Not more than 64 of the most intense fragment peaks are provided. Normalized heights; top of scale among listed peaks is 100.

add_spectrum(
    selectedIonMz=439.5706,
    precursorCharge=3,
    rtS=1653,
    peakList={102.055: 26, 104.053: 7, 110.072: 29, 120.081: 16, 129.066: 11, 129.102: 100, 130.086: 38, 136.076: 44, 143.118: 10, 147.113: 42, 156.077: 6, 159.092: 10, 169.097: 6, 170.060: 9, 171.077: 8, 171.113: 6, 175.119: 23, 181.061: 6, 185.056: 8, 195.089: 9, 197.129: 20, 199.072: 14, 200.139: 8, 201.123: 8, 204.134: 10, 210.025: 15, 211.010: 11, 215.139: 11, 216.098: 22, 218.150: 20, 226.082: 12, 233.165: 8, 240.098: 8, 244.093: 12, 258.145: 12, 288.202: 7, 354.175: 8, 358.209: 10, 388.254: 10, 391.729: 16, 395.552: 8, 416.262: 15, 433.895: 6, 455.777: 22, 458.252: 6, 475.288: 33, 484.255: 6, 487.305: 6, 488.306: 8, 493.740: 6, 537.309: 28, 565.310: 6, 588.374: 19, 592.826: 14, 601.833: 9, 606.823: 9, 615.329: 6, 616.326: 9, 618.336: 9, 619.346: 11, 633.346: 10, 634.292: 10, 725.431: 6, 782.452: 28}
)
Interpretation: NEYKGHLSGLAK, 0.99
Modified residues: none | Molecular formula: C58H93N17O18 | Calculated monoisotopic mass: 1315.6884 Da | Share of listed intensity explained: 63% | Backbone bonds with an ion: 11 of 11 | Protein match: Plectin (PLEC, Q15149) | Location: 912-923 | Measured neutral mass: 1315.690 Da | Residues whose order the peaks leave open: none
Fragment ions: {"y1-H2O": 129.10, "immonium Y": 136.08, "y1": 147.11, "y1-NH3": 130.09, "y5": 475.29, "immonium H": 110.07, "y10++": 537.31, "y8": 782.45, "immonium E": 102.06, "a2": 216.10, "y9++": 455.78, "y2": 218.15, "y6": 588.37, "y8++": 391.73, "y11-H2O++": 592.83, "b2": 244.09, "LSG internal": 258.15, "b2-H2O": 226.08, "y4": 388.25, "GL-CO internal": 143.12, "y11++": 601.83, "GH internal": 195.09, "y2-H2O": 200.14, "y2-NH3": 201.12, "y7": 725.43, "GL internal": 171.11, "precursor-NH3+++": 433.90, "b9++": 493.74}

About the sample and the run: Source species: Homo sapiens. Sample conditions: material: lung tissue; clinical group: lung adenocarcinoma tumor; method: nanoLC-MS/MS, Q Exactive Plus, data-dependent, label-free. Method used for fragmentation: HCD.